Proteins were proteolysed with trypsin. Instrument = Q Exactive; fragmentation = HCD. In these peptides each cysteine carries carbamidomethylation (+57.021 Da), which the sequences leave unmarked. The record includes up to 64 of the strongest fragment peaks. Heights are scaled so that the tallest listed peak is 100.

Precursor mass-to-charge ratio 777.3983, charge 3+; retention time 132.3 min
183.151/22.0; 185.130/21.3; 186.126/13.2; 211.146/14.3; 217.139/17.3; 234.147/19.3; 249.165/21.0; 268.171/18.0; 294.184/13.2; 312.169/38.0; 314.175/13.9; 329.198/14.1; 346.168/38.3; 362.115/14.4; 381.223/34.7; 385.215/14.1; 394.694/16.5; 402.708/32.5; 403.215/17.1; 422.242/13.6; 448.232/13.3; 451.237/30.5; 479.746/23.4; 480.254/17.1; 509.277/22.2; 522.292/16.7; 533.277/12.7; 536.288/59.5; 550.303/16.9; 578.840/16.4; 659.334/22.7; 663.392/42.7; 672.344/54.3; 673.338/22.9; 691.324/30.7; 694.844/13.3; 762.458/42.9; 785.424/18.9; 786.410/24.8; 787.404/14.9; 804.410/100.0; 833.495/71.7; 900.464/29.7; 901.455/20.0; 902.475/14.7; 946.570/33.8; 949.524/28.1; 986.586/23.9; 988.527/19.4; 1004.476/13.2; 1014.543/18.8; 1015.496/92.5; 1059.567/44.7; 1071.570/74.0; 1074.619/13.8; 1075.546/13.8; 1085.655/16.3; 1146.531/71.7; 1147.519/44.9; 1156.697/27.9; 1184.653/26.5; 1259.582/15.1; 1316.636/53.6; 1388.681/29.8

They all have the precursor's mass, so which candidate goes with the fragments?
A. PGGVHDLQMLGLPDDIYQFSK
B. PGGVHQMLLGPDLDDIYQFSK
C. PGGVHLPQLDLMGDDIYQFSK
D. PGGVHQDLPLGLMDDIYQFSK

It is D, PGGVHQDLPLGLMDDIYQFSK. How many b and y ions does each candidate match? 8 for A, 6 for B, 9 for C and 18 for D.

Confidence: high
Fragment annotation:
234.147: y2 +SK
381.223: y3 +F
509.277: y4 +Q
672.344: y5 +Y
785.424: y6 +I
900.464: y7 +D
1015.496: y8 +D
1146.531: y9 +M
1316.636: y11 +GL
448.232: b5
691.324: b7 +QD
346.168: b7^2
804.410: b8 +L
402.708: b8^2
901.455: b9 +P
451.237: b9^2
1014.543: b10 +L
1071.570: b11 +G
536.288: b11^2
1184.653: b12 +L
786.410: b8-18
183.151: internal LP-28
211.146: internal LP
268.171: internal PLG